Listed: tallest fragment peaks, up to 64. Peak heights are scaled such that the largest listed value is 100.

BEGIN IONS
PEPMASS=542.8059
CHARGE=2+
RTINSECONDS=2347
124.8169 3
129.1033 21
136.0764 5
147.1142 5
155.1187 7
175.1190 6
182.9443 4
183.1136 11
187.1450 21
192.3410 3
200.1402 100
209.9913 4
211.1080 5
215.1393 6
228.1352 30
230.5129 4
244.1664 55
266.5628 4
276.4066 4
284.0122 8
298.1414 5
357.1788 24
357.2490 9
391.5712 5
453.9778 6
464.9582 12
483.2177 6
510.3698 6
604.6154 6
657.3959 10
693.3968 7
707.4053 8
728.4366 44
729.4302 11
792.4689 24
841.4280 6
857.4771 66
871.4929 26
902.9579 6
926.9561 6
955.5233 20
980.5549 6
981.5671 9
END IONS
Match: NLEANSVLPK
Confidence: high, 99%
Formula: C47H81N13O16; Theoretical neutral mass: 1083.5924 Da; Precursor error: +4.4 ppm; Bonds covered: 6 of 9; Protein: THAP domain-containing protein 2 (THAP2, Q9H0W7); Species: Homo sapiens; Observed mass: 1083.597 Da; Residues the ladder does not order: N1-L2, N5-V7
Ions assigned:
| m/z | ion |
|---|---|
| 129.10 | y1-H2O |
| 147.11 | y1 |
| 200.14 | a2 |
| 211.11 | b2-NH3 |
| 228.14 | b2 |
| 244.17 | y2 |
| 357.18 | b3 |
| 357.25 | y3 |
| 657.40 | y6 |
| 728.44 | y7 |
| 857.48 | y8 |

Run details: The sample material stems from Homo sapiens. Enzymatic digestion was performed using trypsin. The experiment used HCD for fragmentation.